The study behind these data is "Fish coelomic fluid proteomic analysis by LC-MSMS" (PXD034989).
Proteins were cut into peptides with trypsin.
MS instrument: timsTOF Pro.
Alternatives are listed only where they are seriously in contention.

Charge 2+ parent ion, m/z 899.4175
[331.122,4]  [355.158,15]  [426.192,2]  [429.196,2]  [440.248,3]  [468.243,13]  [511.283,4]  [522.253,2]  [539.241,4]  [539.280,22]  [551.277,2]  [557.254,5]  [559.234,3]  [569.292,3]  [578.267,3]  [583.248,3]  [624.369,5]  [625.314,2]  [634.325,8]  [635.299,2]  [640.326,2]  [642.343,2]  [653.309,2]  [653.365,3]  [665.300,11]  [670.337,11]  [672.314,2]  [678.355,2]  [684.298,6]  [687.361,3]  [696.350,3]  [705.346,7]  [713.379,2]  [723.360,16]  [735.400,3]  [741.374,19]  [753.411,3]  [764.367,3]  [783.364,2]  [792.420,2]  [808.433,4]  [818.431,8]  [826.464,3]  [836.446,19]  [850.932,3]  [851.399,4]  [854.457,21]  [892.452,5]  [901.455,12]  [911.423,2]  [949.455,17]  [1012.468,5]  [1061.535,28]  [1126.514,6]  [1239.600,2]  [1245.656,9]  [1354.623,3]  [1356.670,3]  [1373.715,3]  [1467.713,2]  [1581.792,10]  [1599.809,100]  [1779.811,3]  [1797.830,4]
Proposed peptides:
* SNELDLNTQVTC[+57.0215]EFK, high
Formula: C75H120N20O29S
Backbone bonds with an ion: 9 of 14
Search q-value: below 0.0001
Neutral mass: 1796.820 Da
Matched peaks:
m/z 331.122: b3
m/z 426.192: b4-H2O
m/z 559.234: b5
m/z 583.248: y4
m/z 672.314: b6
m/z 684.298: y5
m/z 783.364: y6
m/z 911.423: y7
m/z 1012.468: y8
m/z 1126.514: y9
m/z 1239.600: y10
m/z 1354.623: y11
m/z 1467.713: y12
m/z 1797.830: parent